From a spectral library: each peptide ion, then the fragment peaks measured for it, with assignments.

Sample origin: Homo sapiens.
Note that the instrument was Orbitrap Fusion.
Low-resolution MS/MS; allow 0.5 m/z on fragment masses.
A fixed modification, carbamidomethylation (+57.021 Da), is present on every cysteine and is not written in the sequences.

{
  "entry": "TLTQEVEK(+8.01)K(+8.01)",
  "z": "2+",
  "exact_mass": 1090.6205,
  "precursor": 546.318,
  "mz_values": [110.01, 119.12, 120.06, 129.07, 136.12, 137.10, 143.10, 155.02, 169.08, 173.10, 185.15, 187.12, 188.12, 209.12, 212.10, 215.08, 216.12, 230.09, 248.07, 252.18, 258.08, 266.13, 273.20, 291.16, 298.19, 358.05, 359.14, 360.16, 379.51, 380.35, 388.48, 402.30, 412.79, 420.21, 430.29, 439.21, 439.99, 441.08, 458.14, 486.40, 495.88, 506.86, 519.24, 520.23, 537.42, 569.29, 587.15, 630.34, 648.29, 649.32, 652.35, 723.27, 741.32, 758.36, 759.34, 776.37, 777.38, 854.32, 859.38, 860.32, 876.42, 877.43, 878.40, 990.45],
  "intensity_values": [7, 4, 2, 3, 4, 29, 4, 10, 3, 2, 3, 100, 11, 3, 3, 21, 3, 8, 7, 2, 2, 3, 3, 14, 2, 3, 9, 3, 2, 3, 2, 5, 4, 5, 6, 10, 3, 3, 5, 3, 5, 2, 8, 3, 7, 2, 3, 4, 12, 4, 5, 2, 3, 4, 6, 7, 4, 3, 3, 3, 4, 47, 20, 2],
  "ion": ["", "", "", "", "", "y1-H2O", "", "y1", "", "", "", "a2", "", "", "", "b2", "", "", "", "", "", "", "y2-H2O", "y2", "b3-H2O", "", "", "", "", "", "", "y3-H2O", "", "y3", "", "y7^2", "", "", "", "", "", "", "y4", "y4 iso1", "", "", "", "y5-H2O", "y5", "y5 iso1", "", "", "", "y6-H2O", "y6-NH3", "y6", "y6 iso1", "", "y7-H2O", "", "", "y7", "y7 iso1", "y8"]
}
How sure: near certain

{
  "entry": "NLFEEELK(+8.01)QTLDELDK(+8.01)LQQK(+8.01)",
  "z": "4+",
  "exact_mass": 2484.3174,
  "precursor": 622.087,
  "mz_values": [173.12, 183.15, 200.15, 201.15, 228.08, 231.02, 233.16, 241.10, 249.07, 250.06, 259.02, 265.10, 266.08, 271.11, 277.10, 283.14, 300.09, 330.50, 341.13, 375.18, 388.26, 393.22, 394.11, 406.06, 411.26, 500.42, 507.39, 509.38, 524.34, 566.74, 594.24, 660.43, 661.65, 664.36, 673.53, 692.78, 698.59, 720.38, 729.19, 730.13, 737.93, 753.56, 758.38, 759.42, 775.42, 776.48, 777.51, 805.65, 806.73, 830.41, 831.49, 862.55, 888.54, 973.67, 977.41, 982.55, 983.47, 991.69, 992.65, 1017.54, 1044.61, 1132.56, 1133.59, 1346.55],
  "intensity_values": [19, 27, 100, 24, 12, 8, 11, 9, 29, 8, 13, 11, 11, 14, 28, 10, 8, 14, 15, 8, 12, 9, 13, 10, 9, 15, 8, 13, 16, 11, 8, 17, 18, 10, 8, 9, 17, 8, 16, 8, 13, 31, 10, 10, 25, 15, 12, 9, 16, 15, 8, 11, 13, 9, 8, 10, 10, 13, 12, 9, 16, 18, 11, 10],
  "ion": ["", "", "a2", "", "b2", "", "", "", "", "", "", "y2-H2O", "y2-NH3", "", "", "y2", "", "", "", "b3", "y6^2", "y3-H2O", "y3-NH3", "", "y3", "", "", "y8^2", "y4", "y9^2", "", "y5", "y16^3", "", "", "", "", "", "", "", "y12^2", "y18^3", "y6-NH3", "", "y6", "y6 iso1", "", "", "", "", "", "y14^2", "y7", "", "", "", "", "y16^2", "", "y8", "", "y9", "y9 iso1", "y11"]
}
How sure: near certain

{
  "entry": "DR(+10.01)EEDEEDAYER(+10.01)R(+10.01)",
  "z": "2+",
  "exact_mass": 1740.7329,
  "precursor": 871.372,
  "mz_values": [184.17, 185.03, 234.12, 248.05, 250.15, 252.15, 333.10, 351.13, 540.23, 548.20, 655.21, 656.31, 696.30, 713.08, 714.34, 731.26, 743.19, 755.92, 761.49, 771.73, 773.26, 779.48, 782.35, 786.43, 788.45, 789.46, 791.09, 793.40, 795.88, 799.18, 804.88, 811.23, 813.65, 814.36, 815.79, 829.41, 830.65, 831.50, 839.68, 840.38, 844.50, 848.75, 849.35, 853.19, 853.93, 862.16, 862.79, 863.59, 887.65, 913.30, 914.21, 958.51, 1028.27, 1029.32, 1030.55, 1050.57, 1069.39, 1087.39, 1391.33, 1442.41, 1512.51, 1513.50, 1557.50, 1558.51],
  "intensity_values": [7, 65, 9, 8, 8, 15, 6, 10, 12, 6, 29, 11, 7, 8, 17, 7, 13, 8, 6, 6, 7, 23, 10, 6, 61, 7, 6, 5, 9, 8, 36, 8, 16, 25, 7, 7, 8, 15, 40, 18, 12, 11, 12, 40, 37, 94, 100, 9, 6, 10, 12, 6, 22, 17, 5, 7, 11, 11, 11, 6, 10, 11, 8, 9],
  "ion": ["", "y1", "", "", "", "", "y2-H2O", "y2", "b4", "", "b5", "b5 iso1", "y5-H2O", "", "y5", "y11^2", "", "", "", "", "", "b12^2", "", "", "", "", "", "", "", "", "y12-H2O^2", "y6-H2O", "", "y12^2", "", "y6", "", "", "", "", "", "", "", "", "", "", "prec-H2O^2", "", "", "b7", "", "y7", "b8", "b8 iso1", "", "", "y8-H2O", "y8", "b11", "y11-H2O", "", "", "b12", "b12 iso1"]
}
How sure: near certain